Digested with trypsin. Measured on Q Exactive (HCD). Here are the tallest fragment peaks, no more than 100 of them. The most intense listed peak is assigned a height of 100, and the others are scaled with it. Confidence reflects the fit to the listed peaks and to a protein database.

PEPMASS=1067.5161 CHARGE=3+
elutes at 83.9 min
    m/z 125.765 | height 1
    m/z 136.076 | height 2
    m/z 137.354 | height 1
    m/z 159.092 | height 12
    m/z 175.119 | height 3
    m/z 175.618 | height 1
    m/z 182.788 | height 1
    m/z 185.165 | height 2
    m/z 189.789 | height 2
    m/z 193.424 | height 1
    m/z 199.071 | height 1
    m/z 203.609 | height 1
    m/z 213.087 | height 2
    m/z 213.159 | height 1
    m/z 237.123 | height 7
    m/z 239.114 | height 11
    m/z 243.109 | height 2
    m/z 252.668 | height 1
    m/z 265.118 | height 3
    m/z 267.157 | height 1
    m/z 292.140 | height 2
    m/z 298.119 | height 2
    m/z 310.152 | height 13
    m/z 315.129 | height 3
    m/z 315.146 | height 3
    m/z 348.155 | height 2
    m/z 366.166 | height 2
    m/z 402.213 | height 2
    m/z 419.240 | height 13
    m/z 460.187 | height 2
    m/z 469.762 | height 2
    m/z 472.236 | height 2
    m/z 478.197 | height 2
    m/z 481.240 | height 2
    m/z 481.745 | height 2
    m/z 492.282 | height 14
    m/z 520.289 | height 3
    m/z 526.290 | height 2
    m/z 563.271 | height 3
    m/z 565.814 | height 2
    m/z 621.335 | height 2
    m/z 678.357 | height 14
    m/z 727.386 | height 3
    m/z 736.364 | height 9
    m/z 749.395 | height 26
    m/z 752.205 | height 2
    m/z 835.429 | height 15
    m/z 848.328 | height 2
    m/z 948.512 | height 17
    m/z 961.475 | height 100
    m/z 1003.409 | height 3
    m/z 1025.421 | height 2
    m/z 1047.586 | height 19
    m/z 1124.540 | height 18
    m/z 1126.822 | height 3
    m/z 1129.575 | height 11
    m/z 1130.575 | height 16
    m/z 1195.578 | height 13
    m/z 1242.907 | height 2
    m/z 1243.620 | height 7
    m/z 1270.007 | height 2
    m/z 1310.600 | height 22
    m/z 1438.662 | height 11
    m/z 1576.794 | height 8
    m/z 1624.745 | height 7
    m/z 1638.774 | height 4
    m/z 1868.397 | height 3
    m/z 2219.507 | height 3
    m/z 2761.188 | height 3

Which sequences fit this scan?
#1 THAPDTIVIVTADNGAWQDAYPDAGTTPFR (99%)

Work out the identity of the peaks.
136.076,Y immonium
159.092,W immonium
175.119,y1
185.165,internal-IV-28
213.087,internal-PD
213.159,internal-IV
239.114,b2
243.109,internal-NGA
292.140,b3-18
310.152,b3
315.129,internal-QDA
315.146,internal-WQ
402.213,y3-17
419.240,y3
472.236,y9-18^2+
478.197,internal-QDAY
481.240,y9^2+
481.745,y9^2+ isotope
520.289,y4
526.290,internal-PDTIV
565.814,b11-18^2+
621.335,y5
678.357,y6
736.364,b7
749.395,y7
835.429,b8
948.512,b9
961.475,y9
1047.586,b10
1124.540,y10
1195.578,y11
1310.600,y12
1438.662,y13
1576.794,b16
1624.745,y14

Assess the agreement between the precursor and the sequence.
Compared with the calculated m/z (1067.5143), the error amounts to +1.7 ppm.

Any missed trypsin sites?
It has none.